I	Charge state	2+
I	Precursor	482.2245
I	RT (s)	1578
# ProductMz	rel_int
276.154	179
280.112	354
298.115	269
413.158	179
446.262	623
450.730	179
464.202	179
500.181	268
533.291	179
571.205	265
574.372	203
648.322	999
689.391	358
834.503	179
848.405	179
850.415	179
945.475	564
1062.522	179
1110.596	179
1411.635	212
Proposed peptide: EWDSAVEK
Match confidence: 99%
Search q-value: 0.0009
Source protein: Coiled-coil domain-containing protein 141 (Ccdc141, E9Q8Q6)
Position in protein: 300-307
Protein's organism: Mus musculus
Stretches of unproven order: E1-W2, A5-V6, E7-K8
Fragment ions:
- y2, 276.154
- b2-H2O, 298.115
- y4, 446.262
- b4-H2O, 500.181
- y5, 533.291
- b5-H2O, 571.205
- y6, 648.322

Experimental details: Sample organism: Mus musculus. Recorded for this sample: time: adult. Proteolytic enzyme: trypsin. MS used: TripleTOF 5600.